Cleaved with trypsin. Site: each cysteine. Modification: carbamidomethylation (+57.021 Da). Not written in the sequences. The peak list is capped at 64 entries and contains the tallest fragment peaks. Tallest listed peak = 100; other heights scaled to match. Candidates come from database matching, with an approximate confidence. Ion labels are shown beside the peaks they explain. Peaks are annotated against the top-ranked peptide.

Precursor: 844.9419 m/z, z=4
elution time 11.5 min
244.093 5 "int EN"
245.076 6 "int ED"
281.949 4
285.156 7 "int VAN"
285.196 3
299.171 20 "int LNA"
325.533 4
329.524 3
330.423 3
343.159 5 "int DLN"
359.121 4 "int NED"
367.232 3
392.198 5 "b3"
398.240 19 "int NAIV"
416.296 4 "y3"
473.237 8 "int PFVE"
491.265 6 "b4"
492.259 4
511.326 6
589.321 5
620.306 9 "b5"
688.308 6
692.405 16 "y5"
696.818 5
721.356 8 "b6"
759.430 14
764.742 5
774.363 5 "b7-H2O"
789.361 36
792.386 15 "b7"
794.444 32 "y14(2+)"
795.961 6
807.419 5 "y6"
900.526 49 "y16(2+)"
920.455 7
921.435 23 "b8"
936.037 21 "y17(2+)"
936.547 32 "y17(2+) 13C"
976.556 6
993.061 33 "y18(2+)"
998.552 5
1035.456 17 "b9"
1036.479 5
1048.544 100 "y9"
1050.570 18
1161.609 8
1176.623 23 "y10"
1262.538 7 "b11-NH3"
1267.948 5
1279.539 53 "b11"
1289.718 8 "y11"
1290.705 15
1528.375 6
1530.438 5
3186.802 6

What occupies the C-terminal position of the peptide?
Lysine, i.e. K.

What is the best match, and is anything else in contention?
FPFVETAENEDLNAIVANILKPSGDFEIRK
Confidence: 0.95
Close rivals: none close

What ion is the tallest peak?
It is y9 at m/z 1048.544: the last 9 residues (PSGDFEIRK), charge 1+.

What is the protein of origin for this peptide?
Protein translocase subunit SecF (secF, O26073, Helicobacter pylori), residues 92 to 121.

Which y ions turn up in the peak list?
y3, y5, y6, y9, y10, y11, y14, y16, y17 and y18.